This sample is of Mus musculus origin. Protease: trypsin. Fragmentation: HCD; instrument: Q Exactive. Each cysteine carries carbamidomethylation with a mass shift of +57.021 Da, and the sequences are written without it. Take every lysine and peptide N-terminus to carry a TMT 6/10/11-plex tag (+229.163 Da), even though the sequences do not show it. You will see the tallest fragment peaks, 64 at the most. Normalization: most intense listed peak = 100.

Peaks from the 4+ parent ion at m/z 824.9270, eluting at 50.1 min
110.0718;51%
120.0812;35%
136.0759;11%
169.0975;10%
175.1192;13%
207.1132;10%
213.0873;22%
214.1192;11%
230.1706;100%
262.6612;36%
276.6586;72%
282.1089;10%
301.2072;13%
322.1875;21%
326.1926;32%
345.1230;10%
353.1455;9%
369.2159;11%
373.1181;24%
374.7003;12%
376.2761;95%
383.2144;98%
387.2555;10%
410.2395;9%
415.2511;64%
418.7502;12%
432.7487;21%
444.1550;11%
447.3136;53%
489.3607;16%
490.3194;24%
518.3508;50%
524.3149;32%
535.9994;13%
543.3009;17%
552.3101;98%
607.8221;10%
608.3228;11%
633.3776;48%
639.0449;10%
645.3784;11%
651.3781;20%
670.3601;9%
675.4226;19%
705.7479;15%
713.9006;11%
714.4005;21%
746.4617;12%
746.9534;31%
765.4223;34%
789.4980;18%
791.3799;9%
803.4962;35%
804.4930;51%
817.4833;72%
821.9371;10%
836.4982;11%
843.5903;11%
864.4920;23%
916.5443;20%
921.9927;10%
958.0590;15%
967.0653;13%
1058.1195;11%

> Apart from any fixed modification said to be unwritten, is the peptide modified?
No modification to report.

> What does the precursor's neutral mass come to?
3295.679 Da; that is (m/z − 1.00728) times 4.

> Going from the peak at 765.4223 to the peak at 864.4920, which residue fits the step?
With a residue mass of 99.0684, valine (V) matches the gap of 99.0697.

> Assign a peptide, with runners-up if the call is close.
ANHVNVPDCAFTVTDLVEGGKYEFR
Confidence: 0.99
Other candidates: -

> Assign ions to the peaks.
175.12: y1
322.19: y2
543.30: y7^2+
607.82: y8^2+
713.90: y10^2+
821.94: y12^2+
921.99: y14^2+
301.21: b1
415.25: b2
552.31: b3
276.66: b3^2+
651.38: b4
326.19: b4^2+
765.42: b5
383.21: b5^2+
864.49: b6
432.75: b6^2+
374.70: b5-NH3^2+
387.26: a2
524.31: a3
836.50: a6
213.09: int(PD)
214.12: int(VN)
373.12: int(PDC)
410.24: int(VNVP)
444.16: int(PDCA)
110.07: imm. H
120.08: imm. F
136.08: imm. Y
230.17: tag ion
608.32: y8^2+ iso1

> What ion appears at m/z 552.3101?
The identity of the m/z 552.3101 peak is b3: the first 3 residues (ANH), charge 1+.

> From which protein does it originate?
Titin (Ttn, A2ASS6), residues 22112 to 22136.

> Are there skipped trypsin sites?
Cleavage was missed after K21, for a total of 1.

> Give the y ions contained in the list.
y1, y2, y7, y8, y10, y12 and y14.